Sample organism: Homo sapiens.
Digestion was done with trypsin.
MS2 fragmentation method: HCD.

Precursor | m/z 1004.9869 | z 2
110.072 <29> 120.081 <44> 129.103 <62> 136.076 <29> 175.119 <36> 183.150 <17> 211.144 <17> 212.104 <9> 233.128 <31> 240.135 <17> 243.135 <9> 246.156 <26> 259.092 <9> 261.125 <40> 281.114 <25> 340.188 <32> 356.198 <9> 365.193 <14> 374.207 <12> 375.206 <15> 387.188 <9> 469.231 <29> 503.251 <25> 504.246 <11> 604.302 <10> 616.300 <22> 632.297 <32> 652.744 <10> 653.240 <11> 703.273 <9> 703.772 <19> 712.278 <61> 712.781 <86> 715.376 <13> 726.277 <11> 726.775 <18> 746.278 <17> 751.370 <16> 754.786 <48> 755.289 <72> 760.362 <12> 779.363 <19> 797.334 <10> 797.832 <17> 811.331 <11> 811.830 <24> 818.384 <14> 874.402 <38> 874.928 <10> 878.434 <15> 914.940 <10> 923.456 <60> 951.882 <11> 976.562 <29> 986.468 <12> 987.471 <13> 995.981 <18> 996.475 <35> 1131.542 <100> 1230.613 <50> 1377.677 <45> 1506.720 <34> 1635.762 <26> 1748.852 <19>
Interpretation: YPLEEFVKENQQEEAR
Estimated confidence: 0.99
Mass error: +2.7 ppm
Matched intensity: 58%
Cleavages seen: 13 of 15
From protein: 4-aminobutyrate aminotransferase, mitochondrial (ABAT, P80404)
Position in protein: 253-268
Precursor neutral mass: 2007.959 Da
Order taken from the database: K8-E9
Assignments:
110.072 <29>[none] 120.081 <44>[F immonium] 129.103 <62>[none] 136.076 <29>[Y immonium] 175.119 <36>[y1] 183.150 <17>[internal PL-CO] 211.144 <17>[internal PL] 212.104 <9>[none] 233.128 <31>[a2] 240.135 <17>[none] 243.135 <9>[internal LE] 246.156 <26>[y2] 259.092 <9>[internal EE] 261.125 <40>[b2] 281.114 <25>[none] 340.188 <32>[internal PLE] 356.198 <9>[b3-H2O] 365.193 <14>[none] 374.207 <12>[b3] 375.206 <15>[none] 387.188 <9>[none] 469.231 <29>[internal PLEE] 503.251 <25>[b4] 504.246 <11>[y4] 604.302 <10>[a5] 616.300 <22>[b10-H2O^2] 632.297 <32>[b5] 652.744 <10>[none] 653.240 <11>[none] 703.273 <9>[none] 703.772 <19>[none] 712.278 <61>[none] 712.781 <86>[none] 715.376 <13>[none] 726.277 <11>[none] 726.775 <18>[none] 746.278 <17>[none] 751.370 <16>[a6] 754.786 <48>[none] 755.289 <72>[none] 760.362 <12>[y6] 779.363 <19>[b6] 797.334 <10>[none] 797.832 <17>[none] 811.331 <11>[none] 811.830 <24>[none] 818.384 <14>[y13^2] 874.402 <38>[y7] 874.928 <10>[y14^2] 878.434 <15>[b7] 914.940 <10>[y15-NH3^2] 923.456 <60>[y15^2] 951.882 <11>[none] 976.562 <29>[none] 986.468 <12>[none] 987.471 <13>[none] 995.981 <18>[precursor-H2O^2] 996.475 <35>[precursor-NH3^2] 1131.542 <100>[y9] 1230.613 <50>[y10] 1377.677 <45>[b11] 1506.720 <34>[y12] 1635.762 <26>[y13] 1748.852 <19>[y14]